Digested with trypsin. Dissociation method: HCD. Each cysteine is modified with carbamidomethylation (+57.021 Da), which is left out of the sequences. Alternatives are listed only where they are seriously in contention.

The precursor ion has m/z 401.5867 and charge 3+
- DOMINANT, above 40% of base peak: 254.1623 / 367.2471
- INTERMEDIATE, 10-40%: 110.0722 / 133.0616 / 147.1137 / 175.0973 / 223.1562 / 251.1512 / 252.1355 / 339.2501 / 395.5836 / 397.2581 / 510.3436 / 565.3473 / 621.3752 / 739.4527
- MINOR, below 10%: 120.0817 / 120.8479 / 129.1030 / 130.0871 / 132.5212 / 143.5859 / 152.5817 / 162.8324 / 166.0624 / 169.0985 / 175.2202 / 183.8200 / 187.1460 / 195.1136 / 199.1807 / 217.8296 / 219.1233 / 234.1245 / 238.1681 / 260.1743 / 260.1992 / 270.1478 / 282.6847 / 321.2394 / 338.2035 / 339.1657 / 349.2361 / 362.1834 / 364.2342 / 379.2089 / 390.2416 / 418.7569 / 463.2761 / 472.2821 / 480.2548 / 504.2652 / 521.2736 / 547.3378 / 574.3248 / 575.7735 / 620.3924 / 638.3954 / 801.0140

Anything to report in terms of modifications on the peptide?
None to report.

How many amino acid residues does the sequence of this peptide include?
Peptide length = 10 residues.

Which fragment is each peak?
367.25 b3, 254.16 b2, 110.07 Imm-H, 251.15 internal-IH, 395.58 precursor-H2O+++, 397.26 y3, 621.38 y5-NH3, 510.34 y4, 339.25 a3, 147.11 y1, 565.35 b5, 223.16 internal-IH-CO, 739.45 y6, 547.34 b5-H2O, 638.40 y5, 260.20 y2, 130.09 y1-NH3, 129.10 y1-H2O, 364.23 internal-IHI, 349.24 b3-H2O, 472.28 b8++, 379.21 internal-QIH, 463.28 b8-H2O++, 418.76 y7++, 338.20 b6-H2O++

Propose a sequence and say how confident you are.
RPLPTQIHIK (prob. 99%)

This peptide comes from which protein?
Mediator of RNA polymerase II transcription subunit 13-like (MED13L, Q71F56), residues 1760 to 1769.

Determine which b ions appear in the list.
b2, b3, b5 and b8.

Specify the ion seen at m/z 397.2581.
The ion y3 gives the peak at m/z 397.2581; it corresponds to the last 3 residues (HIK), charge 1+.